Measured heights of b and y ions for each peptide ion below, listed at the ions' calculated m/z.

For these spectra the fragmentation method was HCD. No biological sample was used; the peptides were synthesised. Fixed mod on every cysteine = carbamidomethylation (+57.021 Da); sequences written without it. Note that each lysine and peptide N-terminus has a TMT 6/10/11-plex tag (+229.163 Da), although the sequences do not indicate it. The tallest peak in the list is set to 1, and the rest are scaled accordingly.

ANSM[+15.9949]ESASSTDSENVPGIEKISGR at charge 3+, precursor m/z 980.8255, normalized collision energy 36
- 175.119 <0.05> y_1+
- 232.140 <0.02> y_2+
- 301.207 <0.07> b_1+
- 319.172 <0.06> y_3+
- 395.261 <0.06> y_5++
- 415.250 <0.06> b_2+
- 432.257 <0.05> y_4+
- 459.782 <0.01> y_6++
- 502.282 <0.05> b_3+
- 516.324 <0.02> y_7++
- 544.835 <0.01> y_8++
- 593.361 <0.51> y_9++
- 642.896 <0.07> y_10++
- 649.318 <0.02> b_4+
- 699.917 <0.07> y_11++
- 764.438 <0.01> y_12++
- 778.360 <0.07> b_5+
- 789.514 <0.04> y_5+
- 807.954 <0.25> y_13++
- 865.392 <0.05> b_6+
- 915.992 <0.02> y_15++
- 936.429 <0.12> b_7+
- 1003.024 <0.04> y_17++
- 1023.461 <0.07> b_8+
- 1031.641 <0.04> y_7+
- 1038.542 <0.04> y_18++
- 1082.058 <0.04> y_19++
- 1088.662 <0.08> y_8+
- 1110.494 <0.04> b_9+
- 1146.579 <0.02> y_20++
- 1185.715 <1.00> y_9+
- 1211.541 <0.02> b_10+
- 1284.784 <0.05> y_10+
- 1326.568 <0.06> b_11+
- 1398.827 <0.05> y_11+
- 1614.901 <0.02> y_13+
- 1656.686 <0.02> b_14+

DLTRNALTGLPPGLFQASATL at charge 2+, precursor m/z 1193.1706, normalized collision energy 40
- 132.102 <0.03> y_1+
- 233.150 <0.22> y_2+
- 345.197 <0.38> b_1+
- 458.281 <0.11> b_2+
- 559.329 <0.11> b_3+
- 642.877 <0.97> b_10++
- 691.404 <0.61> b_11++
- 715.430 <0.13> b_4+
- 739.930 <0.10> b_12++
- 768.441 <0.72> b_13++
- 824.983 <0.32> b_14++
- 829.473 <0.11> b_5+
- 898.517 <0.21> b_15++
- 900.510 <0.09> b_6+
- 962.546 <0.19> b_16++
- 998.065 <0.08> b_17++
- 1004.541 <0.05> y_10+
- 1013.594 <0.11> b_7+
- 1041.581 <0.04> b_18++
- 1101.594 <0.37> y_11+
- 1114.642 <0.08> b_8+
- 1127.623 <0.10> b_20++
- 1171.663 <0.62> b_9+
- 1284.747 <1.00> b_10+
- 1381.800 <0.06> b_11+
- 1535.874 <0.07> b_13+
- 1648.958 <0.04> b_14+

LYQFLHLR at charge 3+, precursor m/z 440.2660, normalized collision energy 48
- 175.119 <0.49> y_1+
- 213.135 <0.12> y_3++
- 288.203 <0.26> y_2+
- 343.254 <1.00> b_1+
- 425.262 <0.25> y_3+
- 506.318 <0.42> b_2+
- 538.346 <0.10> y_4+
- 634.376 <0.14> b_3+
- 685.414 <0.02> y_5+

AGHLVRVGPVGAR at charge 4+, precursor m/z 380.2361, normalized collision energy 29
- 175.119 <0.33> y_1+
- 246.156 <0.04> y_2+
- 248.147 <0.26> b_3++
- 250.153 <0.04> y_5++
- 288.519 <0.10> b_6+++
- 301.207 <0.14> b_1+
- 303.178 <0.52> y_3+
- 304.690 <0.09> b_4++
- 321.541 <0.01> b_7+++
- 340.549 <0.26> b_8+++
- 354.224 <0.03> b_5++
- 358.229 <0.73> b_2+
- 372.900 <0.07> b_9+++
- 387.572 <0.06> y_11+++
- 402.246 <0.22> y_4+
- 405.922 <0.01> b_10+++
- 406.248 <0.15> y_8++
- 406.579 <0.02> y_12+++
- 424.929 <0.02> b_11+++
- 432.274 <0.11> b_6++
- 455.783 <0.90> y_9++
- 481.809 <0.04> b_7++
- 495.288 <0.42> b_3+
- 499.299 <0.08> y_5+
- 510.319 <0.71> b_8++
- 512.325 <1.00> y_10++
- 556.320 <0.13> y_6+
- 558.846 <0.01> b_9++
- 608.372 <0.06> b_4+
- 609.365 <0.05> y_12++
- 636.891 <0.04> b_11++
- 655.389 <0.15> y_7+
- 707.440 <0.02> b_5+

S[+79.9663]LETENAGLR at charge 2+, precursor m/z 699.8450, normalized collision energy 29
- 175.119 <1.00> y_1+
- 288.203 <0.07> y_2+
- 345.224 <0.19> y_3+
- 397.169 <0.77> b_1+
- 416.262 <0.22> y_4+
- 510.253 <0.03> b_2+
- 530.305 <0.61> y_5+
- 639.295 <0.32> b_3+
- 740.343 <0.02> b_4+
- 760.395 <0.47> y_7+
- 869.385 <0.07> b_5+
- 889.437 <0.24> y_8+
- 983.428 <0.07> b_6+
- 1002.521 <0.45> y_9+
- 1054.466 <0.06> b_7+
- 1111.487 <0.09> b_8+
- 1224.571 <0.07> b_9+

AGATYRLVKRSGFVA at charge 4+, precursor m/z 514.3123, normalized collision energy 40
- 120.081 <1.00> immonium F
- 189.123 <0.20> y_2+
- 301.207 <0.15> b_1+
- 358.229 <0.32> b_2+
- 425.243 <0.22> b_6++
- 429.266 <0.63> b_3+
- 473.634 <0.10> b_9+++
- 481.785 <0.05> b_7++
- 497.306 <0.22> y_7++
- 508.979 <0.07> y_11+++
- 525.668 <0.02> b_10+++
- 530.314 <0.54> b_4+
- 531.319 <0.20> b_8++
- 546.840 <0.22> y_8++
- 554.679 <0.02> b_11+++
- 566.340 <0.02> y_13+++
- 573.686 <0.10> b_12+++
- 585.347 <0.17> y_14+++
- 603.382 <0.54> y_9++
- 622.709 <0.10> b_13+++
- 636.346 <0.05> y_6+
- 693.377 <0.07> b_5+
- 709.948 <0.05> b_9++
- 849.007 <0.02> y_13++
- 877.517 <0.07> y_14++

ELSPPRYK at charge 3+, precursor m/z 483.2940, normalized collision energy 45
- 348.224 <0.01> y_3++
- 359.213 <0.97> b_1+
- 376.276 <0.41> y_1+
- 396.750 <0.04> y_4++
- 445.276 <0.13> y_5++
- 455.271 <0.07> b_6++
- 472.297 <0.74> b_2+
- 488.793 <0.06> y_6++
- 536.803 <0.01> b_7++
- 539.339 <0.47> y_2+
- 545.335 <0.07> y_7++
- 559.329 <1.00> b_3+
- 656.382 <0.02> b_4+
- 695.440 <0.02> y_3+
- 753.434 <0.02> b_5+
- 792.493 <0.04> y_4+
- 889.546 <0.08> y_5+
- 976.578 <0.04> y_6+
- 1072.599 <0.01> b_7+
- 1089.662 <0.02> y_7+

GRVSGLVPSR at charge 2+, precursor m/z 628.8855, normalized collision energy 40
- 175.119 <0.56> y_1+
- 262.151 <0.03> y_2+
- 287.192 <0.02> b_1+
- 343.711 <0.05> b_5++
- 359.204 <0.21> y_3+
- 400.253 <0.12> b_6++
- 443.293 <0.07> b_2+
- 449.787 <0.11> b_7++
- 458.272 <0.03> y_4+
- 485.793 <0.02> y_9++
- 498.314 <0.03> b_8++
- 541.830 <0.06> b_9++
- 628.378 <0.18> y_6+
- 629.393 <1.00> b_4+
- 686.415 <0.05> b_5+
- 715.410 <0.10> y_7+
- 799.499 <0.18> b_6+
- 814.478 <0.14> y_8+
- 898.567 <0.18> b_7+

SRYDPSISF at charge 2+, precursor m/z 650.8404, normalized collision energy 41
- 166.086 <0.14> y_1+
- 253.118 <0.10> y_2+
- 317.202 <0.01> b_1+
- 376.200 <1.00> b_4++
- 424.727 <0.03> b_5++
- 453.234 <0.02> y_4+
- 468.243 <0.10> b_6++
- 473.303 <0.03> b_2+
- 524.785 <0.02> b_7++
- 550.287 <0.01> y_5+
- 568.301 <0.01> b_8++
- 636.367 <0.02> b_3+
- 751.394 <0.26> b_4+
- 848.446 <0.01> b_5+
- 935.478 <0.07> b_6+

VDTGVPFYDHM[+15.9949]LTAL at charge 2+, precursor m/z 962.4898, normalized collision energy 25
- 304.187 <0.01> y_3+
- 329.239 <0.06> b_1+
- 444.266 <0.19> b_2+
- 545.313 <0.04> b_3+
- 564.306 <0.05> y_5+
- 602.335 <0.05> b_4+
- 680.840 <0.40> b_10++
- 701.403 <0.65> b_5+
- 754.358 <1.00> b_11++
- 798.456 <0.01> b_6+
- 810.900 <0.82> b_12++
- 816.392 <0.06> y_7+
- 861.424 <0.65> b_13++
- 896.943 <0.65> b_14++
- 945.524 <0.09> b_7+
- 979.455 <0.03> y_8+
- 1108.588 <0.08> b_8+
- 1223.615 <0.32> b_9+
- 1360.673 <0.08> b_10+
- 1480.714 <0.03> y_13+
- 1595.741 <0.01> y_14+